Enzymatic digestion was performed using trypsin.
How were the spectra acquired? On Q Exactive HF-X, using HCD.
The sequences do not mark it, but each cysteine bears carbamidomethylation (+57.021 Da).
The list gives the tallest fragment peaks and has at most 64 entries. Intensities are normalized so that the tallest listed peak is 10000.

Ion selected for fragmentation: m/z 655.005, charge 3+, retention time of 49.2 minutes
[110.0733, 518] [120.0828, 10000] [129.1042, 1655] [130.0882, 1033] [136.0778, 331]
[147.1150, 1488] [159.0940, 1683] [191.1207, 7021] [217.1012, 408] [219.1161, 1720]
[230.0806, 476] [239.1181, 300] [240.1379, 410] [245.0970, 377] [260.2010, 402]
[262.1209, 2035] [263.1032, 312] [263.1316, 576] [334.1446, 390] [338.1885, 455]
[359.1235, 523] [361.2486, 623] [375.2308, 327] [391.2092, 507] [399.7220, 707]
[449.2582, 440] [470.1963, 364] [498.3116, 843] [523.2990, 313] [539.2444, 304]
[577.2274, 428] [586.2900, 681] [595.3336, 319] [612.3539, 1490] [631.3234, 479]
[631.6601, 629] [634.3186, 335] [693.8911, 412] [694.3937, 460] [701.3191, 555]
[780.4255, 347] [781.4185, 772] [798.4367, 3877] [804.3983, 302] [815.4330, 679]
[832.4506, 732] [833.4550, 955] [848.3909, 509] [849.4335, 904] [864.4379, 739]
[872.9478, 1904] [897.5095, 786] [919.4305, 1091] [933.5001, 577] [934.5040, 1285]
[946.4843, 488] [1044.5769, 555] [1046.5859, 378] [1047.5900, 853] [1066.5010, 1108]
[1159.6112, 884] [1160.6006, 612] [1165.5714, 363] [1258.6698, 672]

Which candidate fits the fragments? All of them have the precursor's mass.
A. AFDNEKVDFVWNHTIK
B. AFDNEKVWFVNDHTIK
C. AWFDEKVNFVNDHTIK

Choose A, AFDNEKVDFVWNHTIK.

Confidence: 99%
Assigned peaks: {"110.0733": "imm. H", "120.0828": "imm. F", "129.1042": "y1-H2O", "130.0882": "y1-NH3", "147.1150": "y1", "159.0940": "imm. W", "191.1207": "a2", "219.1161": "b2", "230.0806": "internal DN", "239.1181": "internal HT", "260.2010": "y2", "334.1446": "b3", "359.1235": "internal DNE", "361.2486": "y3", "391.2092": "y6-NH3^2", "399.7220": "y6^2", "449.2582": "y7^2", "498.3116": "y4", "539.2444": "internal WNHT", "577.2274": "b5", "595.3336": "y5-NH3", "612.3539": "y5", "631.3234": "y15^3", "631.6601": "y15^3 iso1", "693.8911": "y11^2", "694.3937": "y11^2 iso1", "780.4255": "y6-H2O", "781.4185": "y6-NH3", "798.4367": "y6", "804.3983": "b7", "815.4330": "y13^2", "864.4379": "y14-NH3^2", "872.9478": "y14^2", "897.5095": "y7", "919.4305": "b8", "946.4843": "y15^2", "1044.5769": "y8", "1066.5010": "b9", "1159.6112": "y9", "1165.5714": "b10", "1258.6698": "y10"}
Probably co-isolated: FNLTSQEILDK, charge 2, m/z 654.36; its peaks: b2 262.1209, y3 375.2308, y7 832.4506, y8 933.5001, y9 1046.5859